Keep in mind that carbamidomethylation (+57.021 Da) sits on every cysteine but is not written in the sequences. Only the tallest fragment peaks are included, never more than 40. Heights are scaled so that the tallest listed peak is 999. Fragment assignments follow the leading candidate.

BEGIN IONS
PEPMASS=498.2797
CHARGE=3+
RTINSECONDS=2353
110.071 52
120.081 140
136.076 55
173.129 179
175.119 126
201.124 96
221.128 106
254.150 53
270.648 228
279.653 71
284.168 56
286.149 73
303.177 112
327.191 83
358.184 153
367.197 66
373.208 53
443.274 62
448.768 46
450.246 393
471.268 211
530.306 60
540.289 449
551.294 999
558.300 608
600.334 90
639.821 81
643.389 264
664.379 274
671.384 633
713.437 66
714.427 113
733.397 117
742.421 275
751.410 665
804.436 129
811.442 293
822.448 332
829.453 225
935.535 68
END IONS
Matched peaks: y1 +R (175.119); y2 +Q (303.177); y3 +F (450.246); y4 +T (551.294); y5 +L (664.379); y6 +S (751.410); y7 +A (822.448); y8 +L (935.535); b3 +RSN (358.184); b4 +L (471.268); b5 +S (558.300); b5++ (279.653); b6 +L (671.384); b7 +A (742.421); b8 +S (829.453); y2-NH3 (286.149); y6-H2O (733.397); y7-H2O (804.436); b5-H2O (540.289); b5-H2O++ (270.648); b6-H2O++ (327.191); b8-H2O (811.442); a4 (443.274); a5 (530.306); a6 (643.389); a7 (714.427); int(LS-CO) (173.129); int(LS) (201.124); int(ASLT) (373.208); immonium F (120.081)
Likeliest peptide: RSNLSLASLTFQR [confident, 99%]
Formula: C64H109N21O20; Theoretical neutral mass: 1491.8158 Da; Matched intensity: 92%; Neutral mass: 1491.817 Da; Residues the ladder does not order: R1-N3

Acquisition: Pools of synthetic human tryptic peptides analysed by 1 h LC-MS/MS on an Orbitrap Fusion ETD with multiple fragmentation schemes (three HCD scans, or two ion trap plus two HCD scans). Conditions of this sample: run type: standard. Fragmentation: HCD. Material: synthetic peptides.